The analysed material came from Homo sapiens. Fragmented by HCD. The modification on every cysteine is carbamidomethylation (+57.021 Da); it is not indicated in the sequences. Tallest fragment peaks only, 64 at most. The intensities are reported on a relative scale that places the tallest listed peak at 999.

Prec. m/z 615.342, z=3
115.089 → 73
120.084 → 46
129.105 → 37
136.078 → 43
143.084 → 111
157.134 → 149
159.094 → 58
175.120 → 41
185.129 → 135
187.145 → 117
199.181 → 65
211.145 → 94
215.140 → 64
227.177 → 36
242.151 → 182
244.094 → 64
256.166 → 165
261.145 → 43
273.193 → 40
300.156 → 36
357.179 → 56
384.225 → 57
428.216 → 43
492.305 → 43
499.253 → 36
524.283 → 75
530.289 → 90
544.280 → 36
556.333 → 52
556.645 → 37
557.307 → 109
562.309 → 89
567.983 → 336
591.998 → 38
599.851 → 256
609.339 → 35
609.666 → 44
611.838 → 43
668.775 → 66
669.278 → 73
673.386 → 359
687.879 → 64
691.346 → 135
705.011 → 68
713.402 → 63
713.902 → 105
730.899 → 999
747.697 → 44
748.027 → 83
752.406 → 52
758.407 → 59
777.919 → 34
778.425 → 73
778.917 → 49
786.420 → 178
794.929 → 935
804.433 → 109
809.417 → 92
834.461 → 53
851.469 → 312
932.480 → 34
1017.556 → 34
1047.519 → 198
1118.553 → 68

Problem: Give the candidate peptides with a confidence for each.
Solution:
* AALQDFSQVTLREPLR, probability 0.99

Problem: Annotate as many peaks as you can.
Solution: 175.120: y1 +R; 492.305: y8 2+; 556.333: y9 2+ +Q; 599.851: y10 2+ +S; 673.386: y11 2+ +F; 730.899: y12 2+ +D; 794.929: y13 2+ +Q; 530.289: y13 3+; 851.469: y14 2+ +L; 567.983: y14 3+; 143.084: b2 +AA; 256.166: b3 +L; 384.225: b4 +Q; 499.253: b5 +D; 778.917: b14 2+; 786.420: y13-NH3 2+; 609.339: parent-H2O 3+; 609.666: parent-NH3 3+; 157.134: int. AL-CO; 185.129: int. AL; 187.145: int. TL-CO; 211.145: int. PL; 215.140: int. TL; 242.151: int. LQ; 244.094: int. QD; 357.179: int. LQD; 428.216: int. ALQD; 120.084: Imm-F